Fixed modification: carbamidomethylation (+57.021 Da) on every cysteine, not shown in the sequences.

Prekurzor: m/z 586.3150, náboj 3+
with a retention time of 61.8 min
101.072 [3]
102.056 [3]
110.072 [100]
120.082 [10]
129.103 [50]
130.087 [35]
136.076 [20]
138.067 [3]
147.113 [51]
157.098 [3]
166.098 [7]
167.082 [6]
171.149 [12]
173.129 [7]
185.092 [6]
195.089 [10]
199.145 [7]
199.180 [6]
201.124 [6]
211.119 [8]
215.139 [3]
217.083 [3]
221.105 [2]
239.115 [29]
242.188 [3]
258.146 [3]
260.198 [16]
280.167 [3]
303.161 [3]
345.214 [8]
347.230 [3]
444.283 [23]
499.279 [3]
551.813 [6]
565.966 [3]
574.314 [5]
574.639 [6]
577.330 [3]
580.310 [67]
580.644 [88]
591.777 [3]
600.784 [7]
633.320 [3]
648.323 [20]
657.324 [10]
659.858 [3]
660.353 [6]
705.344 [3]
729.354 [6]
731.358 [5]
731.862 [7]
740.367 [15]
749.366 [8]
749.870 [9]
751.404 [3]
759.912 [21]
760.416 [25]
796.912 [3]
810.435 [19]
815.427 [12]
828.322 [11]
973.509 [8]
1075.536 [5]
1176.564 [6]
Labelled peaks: 147.11 -> y1 | 260.20 -> y2 | 347.23 -> y3 | 444.28 -> y4 | 551.81 -> y10^2 | 659.86 -> y12^2 | 759.91 -> y14^2 | 810.44 -> y15^2 | 239.12 -> b2 | 600.78 -> b11^2 | 657.32 -> b12^2 | 749.37 -> b14^2 | 129.10 -> y1-H2O | 130.09 -> y1-NH3 | 242.19 -> y2-H2O | 751.40 -> y14-NH3^2 | 221.11 -> b2-H2O | 591.78 -> b11-H2O^2 | 648.32 -> b12-H2O^2 | 740.37 -> b14-H2O^2 | 796.91 -> b15-H2O^2 | 211.12 -> a2 | 580.31 -> precursor-H2O^3 | 580.64 -> precursor-NH3^3 | 157.10 -> int(PS-CO) | 167.08 -> int(PS-H2O) | 173.13 -> int(SI-CO) | 185.09 -> int(PS) | 201.12 -> int(SI) | 217.08 -> int(SE) | 101.07 -> imm. Q | 102.06 -> imm. E | 110.07 -> imm. H | 749.87 -> b14^2 isotope | 760.42 -> y14^2 isotope
Top candidate: HTSISESSRQSLPSLK, probability 99%
Modifications: none; Chemical formula: C73H125N23O27; Monoisotopic mass: 1755.9115 Da; Mass error: +6.6 ppm; Explained intensity: 78%; From protein: Utrophin (UTRN, P46939); Taxon: Homo sapiens

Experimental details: The origin of the sample is Homo sapiens. Cleavage enzyme: trypsin. Ion dissociation was performed by HCD.